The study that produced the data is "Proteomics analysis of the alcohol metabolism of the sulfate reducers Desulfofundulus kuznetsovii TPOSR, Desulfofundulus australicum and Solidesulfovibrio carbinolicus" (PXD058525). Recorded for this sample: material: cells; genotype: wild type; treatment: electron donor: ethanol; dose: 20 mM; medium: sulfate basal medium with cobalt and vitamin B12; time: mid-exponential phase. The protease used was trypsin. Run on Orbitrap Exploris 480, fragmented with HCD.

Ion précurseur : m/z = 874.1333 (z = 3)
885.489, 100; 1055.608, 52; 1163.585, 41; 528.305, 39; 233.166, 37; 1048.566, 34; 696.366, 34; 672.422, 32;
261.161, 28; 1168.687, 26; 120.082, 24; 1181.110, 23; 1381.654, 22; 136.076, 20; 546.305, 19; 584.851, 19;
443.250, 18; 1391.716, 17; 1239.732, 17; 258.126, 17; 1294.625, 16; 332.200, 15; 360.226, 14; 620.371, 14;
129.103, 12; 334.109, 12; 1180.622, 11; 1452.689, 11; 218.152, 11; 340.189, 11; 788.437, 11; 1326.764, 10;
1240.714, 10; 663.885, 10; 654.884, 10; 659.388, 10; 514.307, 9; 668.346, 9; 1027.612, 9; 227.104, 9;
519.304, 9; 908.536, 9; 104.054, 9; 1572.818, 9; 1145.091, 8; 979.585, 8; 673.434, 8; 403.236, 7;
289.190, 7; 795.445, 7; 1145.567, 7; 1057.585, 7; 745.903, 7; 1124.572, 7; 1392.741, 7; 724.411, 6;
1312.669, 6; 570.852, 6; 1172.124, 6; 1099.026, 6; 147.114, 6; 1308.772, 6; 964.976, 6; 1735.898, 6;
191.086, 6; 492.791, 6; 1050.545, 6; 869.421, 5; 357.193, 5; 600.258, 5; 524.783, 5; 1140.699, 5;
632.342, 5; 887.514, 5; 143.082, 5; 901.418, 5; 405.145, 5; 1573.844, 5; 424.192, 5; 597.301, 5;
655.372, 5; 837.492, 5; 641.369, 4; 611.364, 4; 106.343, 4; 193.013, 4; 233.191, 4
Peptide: LFAALRPGGTALASMDYPELWAAAK
Match confidence: 99%
Modifications: none
Calculated mass: 2619.3519 Da
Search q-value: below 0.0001
Source protein: UDP-N-acetylmuramoyl-tripeptide--D-alanyl-D-alanine ligase (murF, A0A4V0YQL1)
Fragment ions: 885.489 [y8], 1055.608 [b11], 1163.585 [y10], 528.305 [b11++], 233.166 [a2], 1048.566 [y9], 672.422 [b6], 261.161 [b2], 1168.687 [b12], 120.082 [imm. F], 1381.654 [y12], 136.076 [imm. Y], 546.305 [y5], 584.851 [b12++], 443.250 [y8++], 1239.732 [b13], 258.126 [WA internal], 1294.625 [y11], 332.200 [b3], 360.226 [y4], 620.371 [b13++], 129.103 [y1-H2O], 334.109 [SMD internal], 1180.622 [y23++], 1452.689 [y13], 218.152 [y2], 340.189 [PEL internal], 788.437 [y7], 1326.764 [b14], 663.885 [b14++], 654.884 [b14-H2O++], 659.388 [y6], 668.346 [PELWAA internal], 1027.612 [a11], 227.104 [PE internal], 519.304 [b11-H2O++], 104.054 [imm. M], 1572.818 [b16], 1145.091 [y22++], 403.236 [b4], 289.190 [y3], 1145.567 [y10-H2O], 147.114 [y1], 1308.772 [b14-H2O], 1735.898 [b17], 492.791 [b10++], 524.783 [y9++], 1140.699 [a12], 143.082 [AA internal], 405.145 [ASMD internal], 655.372 [b14-NH3++], 611.364 [b13-H2O++]